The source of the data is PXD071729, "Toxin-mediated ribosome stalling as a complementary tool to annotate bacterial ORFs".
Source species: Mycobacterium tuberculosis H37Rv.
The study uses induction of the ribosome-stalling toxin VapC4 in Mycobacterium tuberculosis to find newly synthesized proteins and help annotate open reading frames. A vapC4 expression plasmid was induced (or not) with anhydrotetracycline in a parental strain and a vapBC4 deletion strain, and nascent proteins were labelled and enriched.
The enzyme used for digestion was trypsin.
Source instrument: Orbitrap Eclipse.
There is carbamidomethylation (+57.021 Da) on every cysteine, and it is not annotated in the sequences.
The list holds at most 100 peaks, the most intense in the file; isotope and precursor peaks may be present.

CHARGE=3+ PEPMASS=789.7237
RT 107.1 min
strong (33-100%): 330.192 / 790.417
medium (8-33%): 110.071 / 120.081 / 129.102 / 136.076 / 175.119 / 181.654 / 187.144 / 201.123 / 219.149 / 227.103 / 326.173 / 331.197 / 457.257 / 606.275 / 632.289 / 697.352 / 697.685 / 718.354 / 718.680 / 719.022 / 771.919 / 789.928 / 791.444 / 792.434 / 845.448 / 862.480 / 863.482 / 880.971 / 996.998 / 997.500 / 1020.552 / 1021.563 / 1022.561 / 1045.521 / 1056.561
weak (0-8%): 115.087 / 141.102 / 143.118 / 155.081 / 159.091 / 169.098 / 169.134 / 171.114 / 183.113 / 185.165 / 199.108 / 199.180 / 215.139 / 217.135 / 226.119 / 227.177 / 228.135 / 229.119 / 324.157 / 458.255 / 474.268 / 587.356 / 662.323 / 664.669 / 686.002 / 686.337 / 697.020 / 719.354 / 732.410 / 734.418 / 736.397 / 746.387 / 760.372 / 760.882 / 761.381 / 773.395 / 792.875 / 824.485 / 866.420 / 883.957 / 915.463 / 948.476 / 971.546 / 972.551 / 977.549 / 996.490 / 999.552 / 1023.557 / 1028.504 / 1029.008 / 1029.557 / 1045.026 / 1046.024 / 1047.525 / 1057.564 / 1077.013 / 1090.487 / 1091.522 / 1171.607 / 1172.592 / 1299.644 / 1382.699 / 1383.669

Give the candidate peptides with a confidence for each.
LTPPEVFHM(+15.99)NEGHAGFLGIER
Conf.: very strong, 99%
Could also be: -

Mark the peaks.
H immonium = 110.071, F immonium = 120.081, y1 = 175.119, a2 = 187.144, b2 = 215.139, int(PPE) = 324.157, int(PEV) = 326.173, y4 = 474.268, y5 = 587.356, y18^3 = 686.002, y18^3 13C = 686.337, y6 = 734.418, y7 = 791.444, y8-NH3 = 845.448, y8 = 862.480, y8 13C = 863.482, y18-CH4SO^2 = 996.490, y18-CH4SO^2 13C = 996.998, y18-CH4SO^2 13C2 = 997.500, y9 = 999.552, y18^2 = 1028.504, y18^2 13C = 1029.008, y10 = 1056.561, y10 13C = 1057.564, y19^2 = 1077.013, y12 = 1299.644